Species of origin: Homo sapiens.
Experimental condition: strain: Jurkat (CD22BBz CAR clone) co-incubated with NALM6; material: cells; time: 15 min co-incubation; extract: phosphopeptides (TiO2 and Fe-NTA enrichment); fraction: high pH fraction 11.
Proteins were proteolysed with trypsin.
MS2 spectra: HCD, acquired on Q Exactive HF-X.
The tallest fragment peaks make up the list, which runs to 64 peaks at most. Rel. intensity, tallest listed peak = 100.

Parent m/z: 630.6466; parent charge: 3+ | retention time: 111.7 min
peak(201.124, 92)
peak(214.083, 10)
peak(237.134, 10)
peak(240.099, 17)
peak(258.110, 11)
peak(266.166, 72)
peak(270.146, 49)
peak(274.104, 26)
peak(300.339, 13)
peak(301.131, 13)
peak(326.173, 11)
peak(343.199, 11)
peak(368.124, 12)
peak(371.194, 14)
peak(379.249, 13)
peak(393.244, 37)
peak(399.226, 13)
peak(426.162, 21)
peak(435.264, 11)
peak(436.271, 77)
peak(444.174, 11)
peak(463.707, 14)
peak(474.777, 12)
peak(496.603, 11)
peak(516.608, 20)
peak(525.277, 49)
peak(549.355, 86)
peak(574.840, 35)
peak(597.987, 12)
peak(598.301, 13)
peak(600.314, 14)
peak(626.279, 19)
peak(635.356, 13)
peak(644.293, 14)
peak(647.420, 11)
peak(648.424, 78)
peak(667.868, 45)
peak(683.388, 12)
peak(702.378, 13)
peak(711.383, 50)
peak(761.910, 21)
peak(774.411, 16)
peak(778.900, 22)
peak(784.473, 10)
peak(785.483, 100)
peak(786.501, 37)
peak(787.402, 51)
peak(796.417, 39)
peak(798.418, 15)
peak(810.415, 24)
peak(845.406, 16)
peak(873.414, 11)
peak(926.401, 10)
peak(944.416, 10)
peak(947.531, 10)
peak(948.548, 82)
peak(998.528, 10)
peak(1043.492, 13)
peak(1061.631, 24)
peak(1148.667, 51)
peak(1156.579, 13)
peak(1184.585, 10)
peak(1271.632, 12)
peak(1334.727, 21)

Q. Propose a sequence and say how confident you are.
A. {"SLS[+79.9663]TSGESLYHVLGLDK[+4.0251]": 0.98}

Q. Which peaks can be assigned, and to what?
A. b2 at 201.124 | int HV at 237.134 | y2 at 266.166 | b3-H3PO4 at 270.146 | int SGE at 274.104 | int YH at 301.131 | b3 at 368.124 | b4-H3PO4 at 371.194 | y3 at 379.249 | y7++ at 393.244 | int LGLD at 399.226 | y4 at 436.271 | y8++ at 474.777 | y5 at 549.355 | y10++ at 574.840 | precursor-H3PO4+++ at 597.987 | b7-H3PO4 at 644.293 | y6 at 648.424 | y12++ at 667.868 | y13-H2O++ at 702.378 | y13++ at 711.383 | y14++ at 761.910 | y7 at 785.483 | y15-H3PO4++ at 796.417 | y15++ at 845.406 | y8 at 948.548 | y9 at 1061.631 | y10 at 1148.667 | y12 at 1334.727

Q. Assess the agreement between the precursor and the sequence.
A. We calculate m/z 630.6447, so the error is +3.1 ppm.